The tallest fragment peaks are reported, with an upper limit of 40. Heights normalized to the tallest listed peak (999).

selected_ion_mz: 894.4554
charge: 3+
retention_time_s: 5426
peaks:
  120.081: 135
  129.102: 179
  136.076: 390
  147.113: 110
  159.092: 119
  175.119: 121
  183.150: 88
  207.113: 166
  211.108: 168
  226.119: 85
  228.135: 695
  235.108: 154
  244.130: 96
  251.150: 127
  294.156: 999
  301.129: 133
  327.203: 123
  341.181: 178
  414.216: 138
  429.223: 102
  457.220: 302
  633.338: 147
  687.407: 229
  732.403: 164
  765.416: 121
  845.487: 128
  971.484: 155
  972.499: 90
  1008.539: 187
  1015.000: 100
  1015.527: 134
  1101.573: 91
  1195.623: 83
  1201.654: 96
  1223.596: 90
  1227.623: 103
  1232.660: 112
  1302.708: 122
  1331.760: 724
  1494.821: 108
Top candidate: VQVQ[Deamidated]YLGSTHTFSPQEISAM[Oxidation]VLTK
Reliability: 0.80
Matched peaks: y1 147.113, y7 765.416, y11 1232.660, y22^2 1227.623, b2 228.135, b3 327.203, y1-H2O 129.102, y22-CH4SO^2 1195.623, b2-NH3 211.108, imm(F) 120.081, imm(Y) 136.076

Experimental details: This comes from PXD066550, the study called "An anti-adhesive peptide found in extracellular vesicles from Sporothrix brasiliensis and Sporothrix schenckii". Organism(s): Sporothrix sp. Digestion: trypsin. Data were collected with HCD fragmentation on Orbitrap Exploris 480.